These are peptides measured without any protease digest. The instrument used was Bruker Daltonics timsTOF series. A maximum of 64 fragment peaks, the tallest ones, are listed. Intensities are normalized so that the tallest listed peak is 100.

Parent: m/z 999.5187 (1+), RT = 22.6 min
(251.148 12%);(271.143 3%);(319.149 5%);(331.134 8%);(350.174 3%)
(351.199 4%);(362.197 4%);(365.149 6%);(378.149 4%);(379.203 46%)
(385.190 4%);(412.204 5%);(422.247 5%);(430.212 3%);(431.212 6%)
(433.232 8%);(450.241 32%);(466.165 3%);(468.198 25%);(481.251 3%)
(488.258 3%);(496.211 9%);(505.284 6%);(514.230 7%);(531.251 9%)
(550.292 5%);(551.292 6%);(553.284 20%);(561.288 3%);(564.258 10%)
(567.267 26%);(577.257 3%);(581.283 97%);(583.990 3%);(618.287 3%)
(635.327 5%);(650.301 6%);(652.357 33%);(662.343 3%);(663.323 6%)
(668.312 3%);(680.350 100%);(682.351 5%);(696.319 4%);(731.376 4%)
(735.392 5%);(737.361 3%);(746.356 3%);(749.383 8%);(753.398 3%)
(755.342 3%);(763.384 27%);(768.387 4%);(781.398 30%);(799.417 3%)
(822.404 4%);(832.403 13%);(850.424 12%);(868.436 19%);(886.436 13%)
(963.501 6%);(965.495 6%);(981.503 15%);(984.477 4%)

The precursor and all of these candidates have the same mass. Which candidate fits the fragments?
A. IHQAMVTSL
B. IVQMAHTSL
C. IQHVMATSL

A; IHQAMVTSL. The b and y ions that match come to 10 for A, 4 for B and 5 for C.

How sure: 0.99
Peak labels: 251.148 [b2] | 379.203 [b3] | 422.247 [a4] | 430.212 [int. QAMV] | 450.241 [b4] | 468.198 [int. HQAM] | 550.292 [y5] | 553.284 [a5] | 564.258 [b5-NH3] | 581.283 [b5] | 652.357 [a6] | 662.343 [b6-H2O] | 663.323 [b6-NH3] | 680.350 [b6] | 731.376 [y7-H2O] | 749.383 [y7] | 753.398 [a7] | 763.384 [b7-H2O] | 781.398 [b7] | 850.424 [b8-H2O] | 868.436 [b8] | 886.436 [y8] | 981.503 [p-H2O]